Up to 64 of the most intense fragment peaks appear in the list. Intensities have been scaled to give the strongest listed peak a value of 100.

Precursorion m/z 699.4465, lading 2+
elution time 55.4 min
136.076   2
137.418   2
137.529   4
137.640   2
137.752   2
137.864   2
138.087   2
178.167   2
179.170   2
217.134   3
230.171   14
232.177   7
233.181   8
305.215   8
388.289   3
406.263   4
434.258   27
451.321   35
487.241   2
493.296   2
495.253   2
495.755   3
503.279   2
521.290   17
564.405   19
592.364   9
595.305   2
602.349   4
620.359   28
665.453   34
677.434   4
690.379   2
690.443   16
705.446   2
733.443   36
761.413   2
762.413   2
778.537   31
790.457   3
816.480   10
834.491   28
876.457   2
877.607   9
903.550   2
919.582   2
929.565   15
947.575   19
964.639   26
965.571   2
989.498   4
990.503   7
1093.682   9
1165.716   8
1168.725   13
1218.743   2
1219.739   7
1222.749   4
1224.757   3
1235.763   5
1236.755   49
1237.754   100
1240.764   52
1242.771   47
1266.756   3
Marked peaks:
451.321 y1
564.405 y2
665.453 y3
778.537 y4
877.607 y5
964.639 y6
434.258 b1
521.290 b2
620.359 b3
733.443 b4
834.491 b5
947.575 b6
503.279 b2-H2O
602.349 b3-H2O
816.480 b5-H2O
929.565 b6-H2O
406.263 a1
493.296 a2
592.364 a3
705.446 a4
919.582 a6
690.443 precursor-H2O^2
305.215 intact tag
Top candidate: [TMTpro]-ESVLTLK[TMTpro]
Probability correct: 0.99
Mods: a TMTpro tag on the N-terminus and a TMTpro tag on K7 | Elemental formula: C51[13C]14H114N10[15N]4O18 | Error: -0.2 ppm | Matched intensity: 49% | Cleavages seen: 6 of 6 | Precursor neutral mass: 1396.878 Da

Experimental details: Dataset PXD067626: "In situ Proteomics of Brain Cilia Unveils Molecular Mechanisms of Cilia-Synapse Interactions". The analysed material came from Mus musculus. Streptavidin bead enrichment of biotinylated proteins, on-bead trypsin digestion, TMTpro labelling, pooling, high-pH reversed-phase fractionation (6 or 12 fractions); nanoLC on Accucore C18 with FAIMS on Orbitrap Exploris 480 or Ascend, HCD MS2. Protease used: trypsin. MS/MS fragmentation: HCD.